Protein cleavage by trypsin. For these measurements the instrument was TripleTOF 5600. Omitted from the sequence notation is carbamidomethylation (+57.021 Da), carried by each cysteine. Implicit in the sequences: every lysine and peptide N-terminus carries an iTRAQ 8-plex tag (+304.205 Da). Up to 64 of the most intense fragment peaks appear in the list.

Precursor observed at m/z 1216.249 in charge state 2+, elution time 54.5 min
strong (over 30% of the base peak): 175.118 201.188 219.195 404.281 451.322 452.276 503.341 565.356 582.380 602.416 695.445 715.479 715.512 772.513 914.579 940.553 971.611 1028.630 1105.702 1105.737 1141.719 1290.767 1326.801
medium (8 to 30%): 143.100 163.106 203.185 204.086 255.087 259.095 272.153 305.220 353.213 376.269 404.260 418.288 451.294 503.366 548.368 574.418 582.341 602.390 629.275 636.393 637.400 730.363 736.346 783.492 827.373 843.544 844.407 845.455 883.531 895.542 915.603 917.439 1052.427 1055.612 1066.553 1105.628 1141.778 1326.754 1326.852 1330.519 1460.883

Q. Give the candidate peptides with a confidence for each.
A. VVVLGAAGGIGQPLSLLMK
Reliability: 0.99

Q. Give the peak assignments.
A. 404.28 = b1, 451.32 = y1, 503.34 = b2, 574.42 = a3, 582.34 = y2, 602.42 = b3, 637.40 = y9-NH3 2+, 695.45 = y3, 715.51 = b4, 772.51 = b5, 843.54 = b6, 895.54 = y5, 914.58 = b7, 971.61 = b8, 1028.63 = b9, 1105.70 = y7, 1141.72 = b10, 1290.77 = y9, 1326.80 = b12, 1460.88 = y11

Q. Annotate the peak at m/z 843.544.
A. The peak at m/z 843.544 comes from b6, that is, the first 6 residues (VVVLGA), charge 1+.

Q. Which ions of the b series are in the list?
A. b1, b2, b3, b4, b5, b6, b7, b8, b9, b10 and b12.

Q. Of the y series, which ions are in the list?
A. y1, y2, y3, y5, y7, y9 and y11.

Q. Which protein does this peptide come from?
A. Malate dehydrogenase (Ahy_B03g066347, A0A445A3S6), residues 36 to 54; it is shared, with other genes numbering 1.